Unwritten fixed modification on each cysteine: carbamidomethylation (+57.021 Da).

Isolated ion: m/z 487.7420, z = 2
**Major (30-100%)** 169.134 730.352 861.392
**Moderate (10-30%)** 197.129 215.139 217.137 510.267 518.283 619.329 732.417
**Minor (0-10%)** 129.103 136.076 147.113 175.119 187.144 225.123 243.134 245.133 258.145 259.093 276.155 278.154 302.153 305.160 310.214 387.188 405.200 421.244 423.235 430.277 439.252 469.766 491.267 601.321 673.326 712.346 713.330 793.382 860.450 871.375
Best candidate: LMGYSTFR - confident, 99%
Theoretical neutral mass: 973.4691 Da | Precursor mass error: +0.3 ppm | Matched intensity: 53% | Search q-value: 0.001 | Precursor neutral mass: 973.469 Da
Fragment ions: [(136.076, "immonium Y"), (175.119, "y_1"), (217.137, "a_2"), (245.133, "b_2"), (302.153, "b_3"), (305.160, "y_2-NH3"), (423.235, "y_3"), (510.267, "y_4"), (673.326, "y_5"), (712.346, "y_6-H2O"), (713.330, "y_6-NH3"), (730.352, "y_6"), (861.392, "y_7")]

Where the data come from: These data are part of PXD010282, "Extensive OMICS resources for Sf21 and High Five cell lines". Organisms in this study: Spodoptera frugiperda and Trichoplusia ni. Sample conditions: strain: High Five; material: cells; extract: tryptic peptides, high pH reversed-phase prefractionated; method: MaxQuant Andromeda peak list, HCD FTMS. Proteins were subjected to digestion with trypsin. The software merged each recognised isotope cluster into one peak at charge 1.